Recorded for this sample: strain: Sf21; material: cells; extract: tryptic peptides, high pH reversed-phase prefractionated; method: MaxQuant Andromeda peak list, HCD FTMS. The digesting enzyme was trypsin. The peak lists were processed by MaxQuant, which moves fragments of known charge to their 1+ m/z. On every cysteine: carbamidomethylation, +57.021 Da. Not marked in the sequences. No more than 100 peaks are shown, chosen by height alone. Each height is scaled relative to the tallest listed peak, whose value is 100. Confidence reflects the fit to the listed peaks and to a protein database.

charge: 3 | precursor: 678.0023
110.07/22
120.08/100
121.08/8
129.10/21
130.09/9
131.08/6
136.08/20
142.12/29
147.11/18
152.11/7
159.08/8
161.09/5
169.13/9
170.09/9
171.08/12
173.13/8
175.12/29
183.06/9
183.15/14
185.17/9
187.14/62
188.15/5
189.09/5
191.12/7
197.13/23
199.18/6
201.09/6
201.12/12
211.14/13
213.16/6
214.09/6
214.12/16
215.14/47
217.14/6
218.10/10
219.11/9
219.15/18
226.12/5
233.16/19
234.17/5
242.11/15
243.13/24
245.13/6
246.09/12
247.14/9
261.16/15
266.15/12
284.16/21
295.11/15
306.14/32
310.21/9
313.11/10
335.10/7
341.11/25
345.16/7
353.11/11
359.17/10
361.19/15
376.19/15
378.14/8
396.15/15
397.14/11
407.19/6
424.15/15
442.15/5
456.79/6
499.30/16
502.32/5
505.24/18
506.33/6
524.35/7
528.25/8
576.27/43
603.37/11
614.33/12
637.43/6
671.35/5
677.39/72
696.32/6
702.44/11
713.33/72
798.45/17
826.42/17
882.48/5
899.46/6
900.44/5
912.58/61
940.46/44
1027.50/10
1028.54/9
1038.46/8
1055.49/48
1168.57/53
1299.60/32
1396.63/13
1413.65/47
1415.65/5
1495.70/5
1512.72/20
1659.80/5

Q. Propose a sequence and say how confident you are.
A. ITSAFVNMLDNLHAENSR
Confidence in the match: 99%

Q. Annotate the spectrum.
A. imm H at 110.07; imm F at 120.08; imm F 13C at 121.08; internal SA-CO at 131.08; internal SA at 159.08; internal TS-CO at 161.09; internal TS-H2O at 171.08; y1 at 175.12; a2 at 187.14; a2 13C at 188.15; internal TS at 189.09; internal AF-CO at 191.12; b2-H2O at 197.13; internal AE at 201.09; internal VN at 214.12; b2 at 215.14; internal ML-CO at 217.14; internal NM-CO at 218.10; internal AF at 219.11; internal FV-CO at 219.15; internal ML at 245.13; internal NM at 246.09; internal FV at 247.14; b3-H2O at 284.16; internal SAF at 306.14; internal VNM at 345.16; y3-NH3 at 359.17; internal FVN at 361.19; y3 at 376.19; internal TSAF at 407.19; y4 at 505.24; y9 2+ at 528.25; y5 at 576.27; y6 at 713.33; y7 at 826.42; y8 at 940.46; y9-NH3 at 1038.46; y9 at 1055.49; y10 at 1168.57; y11 at 1299.60; y12-NH3 at 1396.63; y12 at 1413.65; y13-NH3 at 1495.70; y13 at 1512.72; y14 at 1659.80

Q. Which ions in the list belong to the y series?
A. y1, y3, y4, y5, y6, y7, y8, y9, y10, y11, y12, y13 and y14.

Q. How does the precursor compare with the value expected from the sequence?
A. The computed m/z is 678.0021; the error is therefore +0.3 ppm.

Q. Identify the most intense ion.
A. The annotation at m/z 120.08 is imm F, which stands for the immonium ion of phenylalanine.

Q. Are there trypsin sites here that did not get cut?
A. None.